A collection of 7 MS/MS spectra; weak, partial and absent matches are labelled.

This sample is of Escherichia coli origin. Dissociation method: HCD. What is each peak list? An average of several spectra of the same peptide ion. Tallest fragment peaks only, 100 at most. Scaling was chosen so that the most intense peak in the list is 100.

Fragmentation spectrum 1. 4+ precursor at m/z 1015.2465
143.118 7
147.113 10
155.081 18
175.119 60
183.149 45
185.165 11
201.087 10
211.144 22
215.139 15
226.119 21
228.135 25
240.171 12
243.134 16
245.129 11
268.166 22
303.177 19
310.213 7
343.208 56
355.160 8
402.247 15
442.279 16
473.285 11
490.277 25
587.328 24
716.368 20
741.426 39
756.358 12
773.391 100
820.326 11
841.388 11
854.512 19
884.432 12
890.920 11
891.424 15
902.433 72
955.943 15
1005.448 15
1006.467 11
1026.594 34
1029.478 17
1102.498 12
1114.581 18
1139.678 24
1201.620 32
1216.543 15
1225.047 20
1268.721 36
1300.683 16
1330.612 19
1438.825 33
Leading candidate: GFYAEHDGKPFFDGLVEFM(ox)TSGPIVVSVLEGENAVQR
Assignment confidence: very high, 99%
Assigned peaks: int(GP) at 155.081; y1 at 175.119; int(PI-CO) at 183.149; int(AE) at 201.087; int(PI) at 211.144; int(LE-CO) at 215.139; int(VQ) at 228.135; int(LE) at 243.134; int(PF) at 245.129; int(GPI) at 268.166; y2 at 303.177; int(PIV) at 310.213; y3 at 402.247; y4 at 473.285; y5 at 587.328; y6 at 716.368; y7 at 773.391; b7 at 820.326; b15(2+) at 841.388; y8-H2O at 884.432; b16(2+) at 890.920; b16(2+) isotope at 891.424; y8 at 902.433; b9 at 1005.448; b9 isotope at 1006.467; b10 at 1102.498; y10 at 1114.581; y11 at 1201.620; b22-NH3(2+) at 1216.543; b22(2+) at 1225.047; y12 at 1300.683

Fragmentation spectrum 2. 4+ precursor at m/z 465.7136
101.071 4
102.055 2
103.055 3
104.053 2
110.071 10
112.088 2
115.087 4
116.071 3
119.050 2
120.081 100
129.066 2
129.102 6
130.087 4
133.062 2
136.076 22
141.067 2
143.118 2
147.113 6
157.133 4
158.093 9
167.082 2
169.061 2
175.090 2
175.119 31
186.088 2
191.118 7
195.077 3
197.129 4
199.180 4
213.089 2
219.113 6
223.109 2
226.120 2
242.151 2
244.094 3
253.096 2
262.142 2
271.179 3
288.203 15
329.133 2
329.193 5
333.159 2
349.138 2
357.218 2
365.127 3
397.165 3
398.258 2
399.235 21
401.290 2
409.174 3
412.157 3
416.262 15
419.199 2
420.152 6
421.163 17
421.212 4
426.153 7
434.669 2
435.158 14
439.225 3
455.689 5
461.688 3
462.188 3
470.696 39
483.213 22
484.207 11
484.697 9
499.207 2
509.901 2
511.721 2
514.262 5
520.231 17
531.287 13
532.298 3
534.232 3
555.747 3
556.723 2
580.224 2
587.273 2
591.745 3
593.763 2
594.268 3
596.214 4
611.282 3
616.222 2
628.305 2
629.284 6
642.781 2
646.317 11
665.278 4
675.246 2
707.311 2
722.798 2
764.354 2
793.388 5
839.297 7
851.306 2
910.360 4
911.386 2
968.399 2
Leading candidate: FANPQEGSVVFDDQIR and a potassium ion in place of a proton (+37.956 Da), position not fixed by the fragments
Assignment confidence: very high, 99%
Assigned peaks: imm Q at 101.071; imm R-NH3 at 112.088; imm F at 120.081; y1-NH3 at 158.093; y1 at 175.119; int(AN) at 186.088; a2 at 191.118; b2 at 219.113; int(PQ) at 226.120; int(QI) at 242.151; int(DQ) at 244.094; y2-NH3 at 271.179; y2 at 288.203; b3 at 333.159; y3-H2O at 398.258; y3-NH3 at 399.235; y3 at 416.262; y4-NH3 at 514.262; y4 at 531.287; y4 isotope at 532.298; y5-H2O at 628.305; y5-NH3 at 629.284; y11-H2O(2+) at 642.781; y5 at 646.317; y12-NH3(2+) at 707.311; y13(2+) at 764.354; y6 at 793.388; b8-H2O at 851.306; b9 at 968.399

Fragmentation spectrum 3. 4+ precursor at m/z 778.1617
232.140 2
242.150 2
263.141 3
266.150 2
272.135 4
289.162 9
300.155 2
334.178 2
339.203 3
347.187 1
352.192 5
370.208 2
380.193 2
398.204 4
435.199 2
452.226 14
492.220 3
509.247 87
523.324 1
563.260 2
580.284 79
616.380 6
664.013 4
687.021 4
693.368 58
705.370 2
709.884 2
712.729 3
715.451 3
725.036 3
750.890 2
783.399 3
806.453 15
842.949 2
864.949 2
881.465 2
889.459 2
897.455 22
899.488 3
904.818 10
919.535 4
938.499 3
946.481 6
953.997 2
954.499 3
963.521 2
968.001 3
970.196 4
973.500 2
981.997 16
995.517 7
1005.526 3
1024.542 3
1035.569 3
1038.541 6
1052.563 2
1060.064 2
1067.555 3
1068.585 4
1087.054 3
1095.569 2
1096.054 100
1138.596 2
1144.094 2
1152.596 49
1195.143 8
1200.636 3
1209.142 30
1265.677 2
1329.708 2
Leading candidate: GGSPVPYDRILASRMGAYAIDLLLAGYGGR
Assignment confidence: high, 90%
Assigned peaks: y2 at 232.140; int(LAG) at 242.150; y3-NH3 at 272.135; y3 at 289.162; int(AID) at 300.155; y7(2+) at 347.187; a5 at 370.208; b5-H2O at 380.193; b5 at 398.204; y4-NH3 at 435.199; y4 at 452.226; y5-NH3 at 492.220; y5 at 509.247; y6-NH3 at 563.260; y6 at 580.284; y7 at 693.368; y8 at 806.453; b17(2+) at 864.949; y25(3+) at 904.818; y9 at 919.535; b18(2+) at 946.481; y27(3+) at 970.196; b19(2+) at 981.997; b20(2+) at 1038.541; b21-H2O(2+) at 1087.054; b21(2+) at 1096.054; b11-NH3 at 1138.596; b22(2+) at 1152.596; b23(2+) at 1209.142; b24(2+) at 1265.677; b26(2+) at 1329.708

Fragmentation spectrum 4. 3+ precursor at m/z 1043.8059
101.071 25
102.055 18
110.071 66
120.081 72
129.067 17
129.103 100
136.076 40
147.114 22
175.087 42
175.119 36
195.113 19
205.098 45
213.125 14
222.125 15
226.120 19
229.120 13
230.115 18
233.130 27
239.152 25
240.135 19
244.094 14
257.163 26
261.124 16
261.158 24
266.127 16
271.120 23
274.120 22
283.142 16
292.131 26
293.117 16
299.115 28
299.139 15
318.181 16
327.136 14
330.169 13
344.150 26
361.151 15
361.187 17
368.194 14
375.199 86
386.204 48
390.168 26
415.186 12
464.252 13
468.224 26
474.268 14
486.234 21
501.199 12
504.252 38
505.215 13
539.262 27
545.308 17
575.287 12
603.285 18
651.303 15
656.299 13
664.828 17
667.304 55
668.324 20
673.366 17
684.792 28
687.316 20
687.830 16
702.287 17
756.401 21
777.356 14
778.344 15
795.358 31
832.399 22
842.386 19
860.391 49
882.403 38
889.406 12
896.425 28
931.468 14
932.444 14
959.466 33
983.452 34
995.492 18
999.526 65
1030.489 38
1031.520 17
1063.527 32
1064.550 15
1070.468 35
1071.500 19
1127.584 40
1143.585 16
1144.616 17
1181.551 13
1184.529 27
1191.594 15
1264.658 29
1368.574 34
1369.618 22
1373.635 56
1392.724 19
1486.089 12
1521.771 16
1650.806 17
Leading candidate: FGSSISGSHVAIDDI(ox)EGAWNSSTQYEGGNK
Assignment confidence: very high, 99%
Assigned peaks: imm Q at 101.071; imm E at 102.055; imm H at 110.071; imm F at 120.081; y1-H2O at 129.103; imm Y at 136.076; y1 at 147.114; b2 at 205.098; int(EGG) at 244.094; y2 at 261.158; b3-H2O at 274.120; b3 at 292.131; y3 at 318.181; int(IDD) at 344.150; b4-H2O at 361.151; y4 at 375.199; int(NSST) at 390.168; int(AIDD) at 415.186; y5-H2O at 486.234; y5 at 504.252; y6 at 667.304; b14(2+) at 687.316; y7-H2O at 777.356; y7-NH3 at 778.344; y7 at 795.358; a9 at 832.399; b9-H2O at 842.386; b9 at 860.391; y8 at 896.425; a10 at 931.468; b10 at 959.466; y9 at 983.452; b11 at 1030.489; y10 at 1070.468; b12 at 1143.585; y11 at 1184.529; b26-NH3(2+) at 1369.618; b14 at 1373.635

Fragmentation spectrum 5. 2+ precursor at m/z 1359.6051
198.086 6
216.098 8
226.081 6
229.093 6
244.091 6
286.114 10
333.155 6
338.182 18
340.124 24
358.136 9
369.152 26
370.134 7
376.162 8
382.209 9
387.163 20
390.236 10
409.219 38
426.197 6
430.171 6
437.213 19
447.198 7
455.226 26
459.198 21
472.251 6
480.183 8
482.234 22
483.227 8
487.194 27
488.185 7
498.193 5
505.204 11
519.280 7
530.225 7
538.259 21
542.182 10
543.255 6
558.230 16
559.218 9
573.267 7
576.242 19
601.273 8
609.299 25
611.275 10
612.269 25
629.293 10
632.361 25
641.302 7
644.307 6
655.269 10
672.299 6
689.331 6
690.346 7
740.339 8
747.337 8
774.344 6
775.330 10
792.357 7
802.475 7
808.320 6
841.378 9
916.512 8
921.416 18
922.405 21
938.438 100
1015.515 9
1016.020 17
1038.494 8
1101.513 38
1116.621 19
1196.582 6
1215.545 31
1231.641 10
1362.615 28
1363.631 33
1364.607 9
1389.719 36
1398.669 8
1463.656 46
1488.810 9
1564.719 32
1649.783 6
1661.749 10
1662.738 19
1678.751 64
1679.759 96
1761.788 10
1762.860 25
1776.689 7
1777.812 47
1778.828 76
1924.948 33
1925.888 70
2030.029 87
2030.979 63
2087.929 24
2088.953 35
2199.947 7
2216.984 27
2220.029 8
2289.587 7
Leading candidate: GGGN(deam)TIEYFVN(deam)TTFNYPTMAEAYR
Assignment confidence: very high, 99%
Assigned peaks: y2 at 338.182; b5-H2O at 370.134; y3 at 409.219; b6-H2O at 483.227; int(PTMAE) at 530.225; y4 at 538.259; int(PTMAEA) at 601.273; y5 at 609.299; b7-H2O at 612.269; y6 at 740.339; y13-NH3(2+) at 774.344; b8-H2O at 775.330; y7 at 841.378; y8-NH3 at 921.416; b9-H2O at 922.405; y8 at 938.438; y9 at 1101.513; y10 at 1215.545; y11 at 1362.615; y11 isotope at 1363.631; y12 at 1463.656; y13 at 1564.719; y14-H2O at 1661.749; y14-NH3 at 1662.738; y14 at 1679.759; y15-NH3 at 1761.788; y15 at 1778.828; y16 at 1925.888; y17 at 2088.953; y18-H2O at 2199.947

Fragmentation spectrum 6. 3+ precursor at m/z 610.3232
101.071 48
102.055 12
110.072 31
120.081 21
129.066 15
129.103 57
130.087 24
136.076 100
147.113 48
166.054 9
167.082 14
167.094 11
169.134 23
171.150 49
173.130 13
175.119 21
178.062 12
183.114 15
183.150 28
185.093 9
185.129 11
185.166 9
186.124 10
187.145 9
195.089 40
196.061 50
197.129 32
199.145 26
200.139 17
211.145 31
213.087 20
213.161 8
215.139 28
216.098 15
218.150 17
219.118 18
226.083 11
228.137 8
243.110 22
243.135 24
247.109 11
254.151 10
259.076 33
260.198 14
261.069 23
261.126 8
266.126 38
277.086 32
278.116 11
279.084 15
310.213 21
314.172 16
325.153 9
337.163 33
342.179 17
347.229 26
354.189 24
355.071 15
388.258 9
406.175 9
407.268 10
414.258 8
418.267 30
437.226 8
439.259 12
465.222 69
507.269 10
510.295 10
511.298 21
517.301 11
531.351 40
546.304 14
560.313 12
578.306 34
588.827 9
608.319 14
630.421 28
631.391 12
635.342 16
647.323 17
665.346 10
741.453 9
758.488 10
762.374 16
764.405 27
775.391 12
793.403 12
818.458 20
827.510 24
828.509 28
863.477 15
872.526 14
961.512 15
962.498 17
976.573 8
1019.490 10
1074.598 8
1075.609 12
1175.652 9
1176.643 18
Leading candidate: GHAAQLSQYN(deam)QVLASLK
Assignment confidence: very high, 99%
Assigned peaks: imm Q at 101.071; imm H at 110.072; y1-H2O at 129.103; y1-NH3 at 130.087; imm Y at 136.076; y1 at 147.113; a2 at 167.094; b2 at 195.089; y2 at 260.198; b3 at 266.126; b4 at 337.163; y3 at 347.229; y4 at 418.267; a5 at 437.226; b5 at 465.222; y5 at 531.351; b6 at 578.306; y6 at 630.421; b7-H2O at 647.323; b7 at 665.346; y7-NH3 at 741.453; y7 at 758.488; b8-H2O at 775.391; b8 at 793.403

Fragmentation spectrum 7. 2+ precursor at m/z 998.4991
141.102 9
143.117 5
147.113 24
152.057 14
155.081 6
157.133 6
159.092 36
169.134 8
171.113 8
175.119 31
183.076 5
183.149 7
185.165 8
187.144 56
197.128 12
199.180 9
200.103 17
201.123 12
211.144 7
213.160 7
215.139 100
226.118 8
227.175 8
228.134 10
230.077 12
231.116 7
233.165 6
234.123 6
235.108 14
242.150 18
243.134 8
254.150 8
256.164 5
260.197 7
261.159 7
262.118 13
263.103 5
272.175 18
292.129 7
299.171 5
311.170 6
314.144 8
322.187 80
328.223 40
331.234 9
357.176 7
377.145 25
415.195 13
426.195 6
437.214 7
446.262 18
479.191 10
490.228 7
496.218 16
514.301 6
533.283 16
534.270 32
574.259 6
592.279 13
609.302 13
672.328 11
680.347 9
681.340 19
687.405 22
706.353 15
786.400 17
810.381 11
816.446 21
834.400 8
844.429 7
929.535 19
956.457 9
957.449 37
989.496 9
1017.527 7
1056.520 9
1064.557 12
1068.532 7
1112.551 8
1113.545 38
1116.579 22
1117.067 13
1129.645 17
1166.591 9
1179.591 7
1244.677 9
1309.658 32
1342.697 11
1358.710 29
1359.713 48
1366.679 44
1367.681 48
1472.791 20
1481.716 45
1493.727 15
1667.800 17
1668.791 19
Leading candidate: FNN(deam)FIN(deam)DSLLEGAIDALK
Assignment confidence: moderate, 65%
Other contenders: FN(deam)NFIN(deam)DSLLEGAIDALK [very low, 30%]
The doubt is over which residue is modified.
Assigned peaks for the first candidate: y1 at 147.113; a2 at 234.123; y2 at 260.197; b2 at 262.118; y3 at 331.234; b3 at 377.145; y4 at 446.262; y13(2+) at 680.347; y7 at 687.405; y8 at 816.446; y9 at 929.535; precursor-H2O(2+) at 989.496; y11 at 1129.645; y12 at 1244.677; y13 at 1359.713; y14 at 1472.791